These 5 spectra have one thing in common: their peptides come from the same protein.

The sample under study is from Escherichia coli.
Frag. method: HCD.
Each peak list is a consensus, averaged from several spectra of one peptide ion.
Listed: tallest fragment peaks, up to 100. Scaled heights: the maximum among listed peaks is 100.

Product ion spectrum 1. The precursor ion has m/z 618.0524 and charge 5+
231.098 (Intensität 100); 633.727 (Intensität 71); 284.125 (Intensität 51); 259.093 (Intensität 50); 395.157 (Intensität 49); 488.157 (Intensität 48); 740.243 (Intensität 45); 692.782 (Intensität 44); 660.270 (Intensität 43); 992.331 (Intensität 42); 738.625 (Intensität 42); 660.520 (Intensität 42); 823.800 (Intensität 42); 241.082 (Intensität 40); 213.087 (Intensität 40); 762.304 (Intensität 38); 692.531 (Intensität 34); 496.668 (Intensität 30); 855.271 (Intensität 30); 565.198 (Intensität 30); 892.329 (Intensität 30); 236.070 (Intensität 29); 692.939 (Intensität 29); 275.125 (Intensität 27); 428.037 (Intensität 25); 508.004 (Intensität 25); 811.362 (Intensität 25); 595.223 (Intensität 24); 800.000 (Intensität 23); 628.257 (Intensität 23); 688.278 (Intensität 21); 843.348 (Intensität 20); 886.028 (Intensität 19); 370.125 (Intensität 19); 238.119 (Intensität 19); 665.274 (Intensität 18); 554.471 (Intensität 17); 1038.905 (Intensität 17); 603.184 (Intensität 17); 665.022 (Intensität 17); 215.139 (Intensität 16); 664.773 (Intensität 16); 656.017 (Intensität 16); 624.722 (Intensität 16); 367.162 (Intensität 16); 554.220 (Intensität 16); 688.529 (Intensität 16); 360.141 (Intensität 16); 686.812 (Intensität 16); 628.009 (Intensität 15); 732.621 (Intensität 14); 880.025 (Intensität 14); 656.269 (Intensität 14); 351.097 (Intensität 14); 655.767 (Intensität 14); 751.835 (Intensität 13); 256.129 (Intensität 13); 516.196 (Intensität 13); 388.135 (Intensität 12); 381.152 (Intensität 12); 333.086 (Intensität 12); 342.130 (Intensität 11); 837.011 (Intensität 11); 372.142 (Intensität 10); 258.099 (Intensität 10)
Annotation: {"internal TE-H2O": 213.09, "internal TE": 231.10, "y2": 236.07, "internal EE-H2O": 241.08, "internal EE": 259.09, "internal HH": 275.13, "b3-H2O": 284.13, "y3-H2O": 333.09, "internal TEE-H2O": 342.13, "y3": 351.10, "internal TEE": 360.14, "internal EEE-H2O": 370.13, "internal GAHD": 381.15, "internal EEE": 388.14, "y4": 488.16, "y8^2+": 496.67, "y9^2+": 565.20, "y15^3+": 595.22, "y5": 603.18, "y10-H2O^2+": 624.72, "y10^2+": 633.73, "y18^3+": 692.94, "y19^3+": 738.63, "y6": 740.24, "y20^3+": 762.30, "y21^3+": 800.00, "y14^2+": 823.80, "y7": 855.27, "y23^3+": 886.03, "y15^2+": 892.33, "y8": 992.33, "y18^2+": 1038.91}
Interpretation: EATEEELAHGHVHGAHDHHHDHDHDGC[Carbamidomethyl] (high)

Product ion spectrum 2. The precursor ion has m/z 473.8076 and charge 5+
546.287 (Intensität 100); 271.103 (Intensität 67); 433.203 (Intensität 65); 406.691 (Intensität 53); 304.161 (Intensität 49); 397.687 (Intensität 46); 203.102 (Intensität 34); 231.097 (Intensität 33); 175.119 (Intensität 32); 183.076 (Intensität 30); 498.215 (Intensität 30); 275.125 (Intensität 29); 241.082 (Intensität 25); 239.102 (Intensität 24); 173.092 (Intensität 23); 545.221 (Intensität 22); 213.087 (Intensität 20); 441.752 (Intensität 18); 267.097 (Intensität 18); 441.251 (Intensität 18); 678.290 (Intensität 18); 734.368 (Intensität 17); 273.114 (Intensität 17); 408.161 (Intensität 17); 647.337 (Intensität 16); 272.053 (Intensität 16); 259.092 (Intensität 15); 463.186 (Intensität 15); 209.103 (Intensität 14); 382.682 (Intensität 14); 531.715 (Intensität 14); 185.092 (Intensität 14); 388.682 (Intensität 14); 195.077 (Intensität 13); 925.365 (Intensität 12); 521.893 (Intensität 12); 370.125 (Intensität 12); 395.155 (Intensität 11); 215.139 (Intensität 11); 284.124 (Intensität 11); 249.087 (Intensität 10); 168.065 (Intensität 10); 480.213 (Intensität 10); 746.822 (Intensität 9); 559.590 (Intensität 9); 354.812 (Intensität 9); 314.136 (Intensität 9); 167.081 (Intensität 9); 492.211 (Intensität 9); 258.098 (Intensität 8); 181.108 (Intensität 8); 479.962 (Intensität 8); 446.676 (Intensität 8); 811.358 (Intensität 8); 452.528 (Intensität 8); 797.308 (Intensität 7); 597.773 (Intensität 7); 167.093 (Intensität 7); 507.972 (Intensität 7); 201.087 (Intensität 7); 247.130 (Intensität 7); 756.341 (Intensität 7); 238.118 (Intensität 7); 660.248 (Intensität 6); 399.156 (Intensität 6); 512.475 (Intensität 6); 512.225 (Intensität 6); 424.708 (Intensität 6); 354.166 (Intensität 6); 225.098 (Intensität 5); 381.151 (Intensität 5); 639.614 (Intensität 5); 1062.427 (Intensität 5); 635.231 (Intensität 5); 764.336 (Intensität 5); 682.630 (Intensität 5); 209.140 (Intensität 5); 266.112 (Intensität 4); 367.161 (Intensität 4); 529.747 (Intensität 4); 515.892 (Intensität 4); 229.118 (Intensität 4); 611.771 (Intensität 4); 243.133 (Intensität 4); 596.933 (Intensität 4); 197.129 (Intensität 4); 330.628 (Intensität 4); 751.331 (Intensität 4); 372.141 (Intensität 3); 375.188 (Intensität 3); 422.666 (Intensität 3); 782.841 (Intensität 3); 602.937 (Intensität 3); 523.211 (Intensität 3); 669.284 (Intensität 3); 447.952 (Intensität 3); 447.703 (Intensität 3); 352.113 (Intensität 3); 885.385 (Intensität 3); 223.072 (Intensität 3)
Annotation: {"a2": 173.09, "b2-H2O": 183.08, "b2": 201.09, "y2": 271.10, "y4^2+": 273.11, "b3-H2O": 284.12, "y5^2+": 330.63, "y9^3+": 354.81, "internal GAHD": 381.15, "y6^2+": 399.16, "y3": 408.16, "y12^3+": 452.53, "y8^2+": 463.19, "y13^3+": 498.22, "y14^3+": 521.89, "y9^2+": 531.72, "y4": 545.22, "y15^3+": 559.59, "y5": 660.25, "y12-H2O^2+": 669.28, "y12^2+": 678.29, "y13^2+": 746.82, "y6": 797.31, "y8": 925.37, "y9": 1062.43}
Interpretation: EATEEELAHGHVHGAHDHHHD (high)

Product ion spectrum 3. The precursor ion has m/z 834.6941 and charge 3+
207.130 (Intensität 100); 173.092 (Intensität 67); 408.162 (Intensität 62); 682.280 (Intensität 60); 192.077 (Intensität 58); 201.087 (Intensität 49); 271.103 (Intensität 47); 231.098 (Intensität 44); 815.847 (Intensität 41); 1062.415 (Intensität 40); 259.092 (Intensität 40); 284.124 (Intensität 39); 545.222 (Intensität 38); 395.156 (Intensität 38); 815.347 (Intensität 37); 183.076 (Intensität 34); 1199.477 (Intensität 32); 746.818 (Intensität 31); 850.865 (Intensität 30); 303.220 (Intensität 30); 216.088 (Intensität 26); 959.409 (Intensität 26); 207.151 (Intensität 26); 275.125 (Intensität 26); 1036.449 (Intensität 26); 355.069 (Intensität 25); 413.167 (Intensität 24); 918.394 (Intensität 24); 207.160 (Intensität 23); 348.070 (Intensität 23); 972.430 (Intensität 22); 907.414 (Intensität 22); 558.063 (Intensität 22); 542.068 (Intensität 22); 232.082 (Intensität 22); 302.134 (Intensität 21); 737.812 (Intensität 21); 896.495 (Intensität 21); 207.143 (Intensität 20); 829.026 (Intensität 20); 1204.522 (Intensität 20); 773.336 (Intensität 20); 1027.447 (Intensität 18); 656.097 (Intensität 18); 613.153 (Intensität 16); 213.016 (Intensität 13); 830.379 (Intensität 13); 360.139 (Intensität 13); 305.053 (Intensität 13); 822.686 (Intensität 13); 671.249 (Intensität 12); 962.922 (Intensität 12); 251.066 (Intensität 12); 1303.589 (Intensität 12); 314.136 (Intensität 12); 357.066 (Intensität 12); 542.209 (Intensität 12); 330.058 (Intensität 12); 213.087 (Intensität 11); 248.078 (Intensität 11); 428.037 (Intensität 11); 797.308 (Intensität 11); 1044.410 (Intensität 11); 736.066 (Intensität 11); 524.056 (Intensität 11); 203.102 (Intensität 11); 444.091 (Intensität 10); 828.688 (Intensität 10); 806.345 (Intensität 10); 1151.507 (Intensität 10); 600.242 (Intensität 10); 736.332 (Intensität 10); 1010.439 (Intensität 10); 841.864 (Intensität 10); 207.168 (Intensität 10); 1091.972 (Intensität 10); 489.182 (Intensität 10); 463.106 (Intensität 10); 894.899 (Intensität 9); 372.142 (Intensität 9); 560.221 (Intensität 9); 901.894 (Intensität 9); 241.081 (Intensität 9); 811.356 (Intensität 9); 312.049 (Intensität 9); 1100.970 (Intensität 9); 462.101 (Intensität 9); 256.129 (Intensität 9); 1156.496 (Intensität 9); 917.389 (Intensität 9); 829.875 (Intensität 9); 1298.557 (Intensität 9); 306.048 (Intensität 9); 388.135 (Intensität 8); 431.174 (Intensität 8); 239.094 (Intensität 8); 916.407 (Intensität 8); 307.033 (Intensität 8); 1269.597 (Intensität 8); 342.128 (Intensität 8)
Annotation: {"a2": 173.09, "b2-H2O": 183.08, "b2": 201.09, "internal TE-CO": 203.10, "internal TE-H2O": 213.09, "internal TE": 231.10, "internal EE-H2O": 241.08, "internal EE": 259.09, "y2": 271.10, "internal HH": 275.13, "b3-H2O": 284.12, "b3": 302.13, "internal TEE-H2O": 342.13, "internal TEE": 360.14, "internal EEE": 388.14, "y3": 408.16, "b4-H2O": 413.17, "b4": 431.17, "internal TEEE": 489.18, "b5-H2O": 542.21, "y4": 545.22, "b5": 560.22, "y10^2+": 600.24, "b6-H2O": 671.25, "y5": 682.28, "y13-H2O^2+": 737.81, "y13^2+": 746.82, "y6": 797.31, "y14-H2O^2+": 806.35, "y14^2+": 815.35, "y14^2+ iso1": 815.85, "p-H2O^3+": 828.69, "p-NH3^3+": 829.03, "y15-H2O^2+": 841.86, "y15^2+": 850.87, "b17-H2O^2+": 901.89, "y16^2+": 907.41, "y17-H2O^2+": 962.92, "b9": 1010.44, "y18-H2O^2+": 1027.45, "y18^2+": 1036.45, "y9-H2O": 1044.41, "y9": 1062.42, "y19-H2O^2+": 1091.97, "y19^2+": 1100.97, "y20^2+": 1151.51, "y10": 1199.48, "b11": 1204.52, "y11": 1298.56, "b12": 1303.59}
Interpretation: EATEEELAHGHVHGAHDHHHDH (high)

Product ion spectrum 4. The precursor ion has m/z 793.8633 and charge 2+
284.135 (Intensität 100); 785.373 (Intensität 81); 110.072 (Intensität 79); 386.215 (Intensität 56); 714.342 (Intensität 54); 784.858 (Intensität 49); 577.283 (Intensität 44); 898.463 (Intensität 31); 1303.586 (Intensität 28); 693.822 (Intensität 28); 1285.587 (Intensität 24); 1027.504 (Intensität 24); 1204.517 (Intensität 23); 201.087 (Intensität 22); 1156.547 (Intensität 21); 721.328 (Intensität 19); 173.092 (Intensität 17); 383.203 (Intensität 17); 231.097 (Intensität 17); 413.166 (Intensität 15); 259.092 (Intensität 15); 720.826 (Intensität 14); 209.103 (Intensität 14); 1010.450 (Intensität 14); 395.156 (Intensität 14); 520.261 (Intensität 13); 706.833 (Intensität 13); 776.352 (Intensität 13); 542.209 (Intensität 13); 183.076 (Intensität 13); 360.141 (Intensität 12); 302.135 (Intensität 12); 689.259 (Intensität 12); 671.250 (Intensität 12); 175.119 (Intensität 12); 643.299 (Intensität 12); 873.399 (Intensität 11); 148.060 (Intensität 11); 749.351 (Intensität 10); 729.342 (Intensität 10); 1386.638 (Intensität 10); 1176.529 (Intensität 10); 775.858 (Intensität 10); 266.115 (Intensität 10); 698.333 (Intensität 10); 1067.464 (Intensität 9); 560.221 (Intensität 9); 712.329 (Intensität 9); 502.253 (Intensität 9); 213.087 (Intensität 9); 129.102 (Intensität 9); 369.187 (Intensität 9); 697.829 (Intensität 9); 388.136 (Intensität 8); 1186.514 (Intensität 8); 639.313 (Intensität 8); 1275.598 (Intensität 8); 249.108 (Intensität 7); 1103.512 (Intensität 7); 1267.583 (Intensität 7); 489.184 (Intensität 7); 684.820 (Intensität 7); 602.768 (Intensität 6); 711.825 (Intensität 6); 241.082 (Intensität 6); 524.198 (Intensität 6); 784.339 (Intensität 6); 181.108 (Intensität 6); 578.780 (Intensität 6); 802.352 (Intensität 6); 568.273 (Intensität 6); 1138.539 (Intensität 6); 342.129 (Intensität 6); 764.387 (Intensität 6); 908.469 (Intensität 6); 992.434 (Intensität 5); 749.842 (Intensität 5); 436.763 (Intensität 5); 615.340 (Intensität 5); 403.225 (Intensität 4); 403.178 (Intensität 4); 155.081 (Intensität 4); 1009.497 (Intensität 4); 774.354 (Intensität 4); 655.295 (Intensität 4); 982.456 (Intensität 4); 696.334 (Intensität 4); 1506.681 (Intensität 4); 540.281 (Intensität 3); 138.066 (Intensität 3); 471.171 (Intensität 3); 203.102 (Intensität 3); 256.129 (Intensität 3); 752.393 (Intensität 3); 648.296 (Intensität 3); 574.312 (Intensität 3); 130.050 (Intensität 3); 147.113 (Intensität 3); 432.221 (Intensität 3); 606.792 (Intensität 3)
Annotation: {"imm. H": 110.07, "a2": 173.09, "internal AH-CO": 181.11, "b2-H2O": 183.08, "b2": 201.09, "internal TE-CO": 203.10, "internal AH": 209.10, "internal TE-H2O": 213.09, "internal TE": 231.10, "internal EE-H2O": 241.08, "internal EE": 259.09, "y3": 284.14, "b3": 302.14, "internal TEE-H2O": 342.13, "internal TEE": 360.14, "y4": 383.20, "internal EEE": 388.14, "internal AHGH": 403.18, "b4-H2O": 413.17, "internal TEEE": 489.18, "y5": 520.26, "b5-H2O": 542.21, "b5": 560.22, "y6": 577.28, "y11^2+": 578.78, "b11^2+": 602.77, "y12^2+": 643.30, "b6-H2O": 671.25, "y13-H2O^2+": 684.82, "b6": 689.26, "y13^2+": 693.82, "b13-H2O^2+": 711.83, "b13-H2O^2+ iso1": 712.33, "y7": 714.34, "b13^2+": 720.83, "b13^2+ iso1": 721.33, "y14^2+": 729.34, "a7": 774.35, "b7-H2O": 784.34, "p-H2O^2+": 784.86, "y8": 785.37, "b7": 802.35, "y9": 898.46, "a9": 982.46, "b9-H2O": 992.43, "y10-H2O": 1009.50, "b9": 1010.45, "y10": 1027.50, "b10": 1067.46, "y11-H2O": 1138.54, "y11": 1156.55, "a11": 1176.53, "b11-H2O": 1186.51, "b11": 1204.52, "y12-H2O": 1267.58, "a12": 1275.60, "y12": 1285.59, "b12": 1303.59, "y13": 1386.64}
Interpretation: EATEEELAHGHVHGA (high)

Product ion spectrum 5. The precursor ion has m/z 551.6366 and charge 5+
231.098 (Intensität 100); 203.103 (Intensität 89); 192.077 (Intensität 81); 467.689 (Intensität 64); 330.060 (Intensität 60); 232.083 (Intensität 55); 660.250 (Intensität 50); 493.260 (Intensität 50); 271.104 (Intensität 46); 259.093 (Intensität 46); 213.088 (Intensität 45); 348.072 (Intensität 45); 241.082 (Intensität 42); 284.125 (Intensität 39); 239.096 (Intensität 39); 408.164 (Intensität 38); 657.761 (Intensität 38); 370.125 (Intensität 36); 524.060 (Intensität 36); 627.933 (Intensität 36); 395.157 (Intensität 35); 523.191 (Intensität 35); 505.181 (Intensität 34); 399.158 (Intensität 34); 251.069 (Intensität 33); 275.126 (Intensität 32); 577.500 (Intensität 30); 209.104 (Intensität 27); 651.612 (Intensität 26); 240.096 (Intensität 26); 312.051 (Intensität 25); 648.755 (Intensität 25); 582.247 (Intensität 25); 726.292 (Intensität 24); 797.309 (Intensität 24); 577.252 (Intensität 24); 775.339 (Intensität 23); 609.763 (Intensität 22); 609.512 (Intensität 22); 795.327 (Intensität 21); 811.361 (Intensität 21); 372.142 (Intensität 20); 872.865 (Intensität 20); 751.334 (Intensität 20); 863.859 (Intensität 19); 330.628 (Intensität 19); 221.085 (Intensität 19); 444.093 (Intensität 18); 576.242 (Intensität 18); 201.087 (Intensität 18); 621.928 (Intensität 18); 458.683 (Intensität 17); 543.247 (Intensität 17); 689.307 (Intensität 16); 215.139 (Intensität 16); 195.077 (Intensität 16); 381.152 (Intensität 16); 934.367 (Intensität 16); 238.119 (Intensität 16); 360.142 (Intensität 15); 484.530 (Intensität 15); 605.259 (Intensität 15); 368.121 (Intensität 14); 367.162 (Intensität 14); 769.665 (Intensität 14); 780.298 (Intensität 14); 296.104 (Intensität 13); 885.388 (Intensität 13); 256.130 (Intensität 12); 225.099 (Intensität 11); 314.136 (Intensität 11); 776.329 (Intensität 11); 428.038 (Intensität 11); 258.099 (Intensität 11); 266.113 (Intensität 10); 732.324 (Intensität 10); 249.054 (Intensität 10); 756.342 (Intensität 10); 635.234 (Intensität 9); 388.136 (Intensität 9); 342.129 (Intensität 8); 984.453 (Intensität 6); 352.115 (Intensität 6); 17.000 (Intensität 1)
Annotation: {"b2": 201.09, "y2": 271.10, "b3-H2O": 284.13, "y5^2+": 330.63, "internal TEE-H2O": 342.13, "internal TEE": 360.14, "internal DHD": 368.12, "internal EEE-H2O": 370.13, "internal GAHD": 381.15, "internal EEE": 388.14, "y6^2+": 399.16, "y3": 408.16, "y7-H2O^2+": 458.68, "y7^2+": 467.69, "y12^3+": 484.53, "y4-H2O": 505.18, "y4": 523.19, "y15^3+": 582.25, "y16^3+": 627.93, "y11-H2O^2+": 648.76, "y17^3+": 651.61, "y11^2+": 657.76, "y5": 660.25, "y18^3+": 689.31, "y12^2+": 726.29, "y19^3+": 732.32, "y20^3+": 775.34, "y6": 797.31, "y15-H2O^2+": 863.86, "y15^2+": 872.87, "y7": 934.37}
Interpretation: EATEEELAHGHVHGAHDHHHDHDH (high)

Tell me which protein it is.
FKBP-type peptidyl-prolyl cis-trans isomerase SlyD (slyD, P0A9K9).

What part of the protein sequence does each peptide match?
EATEEELAHGHVHGA (141-155), EATEEELAHGHVHGAHDHHHD (141-161), EATEEELAHGHVHGAHDHHHDH (141-162), EATEEELAHGHVHGAHDHHHDHDH (141-164), EATEEELAHGHVHGAHDHHHDHDHDGC (141-167).

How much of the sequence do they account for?
Coverage: 27 of 196 residues, 14%.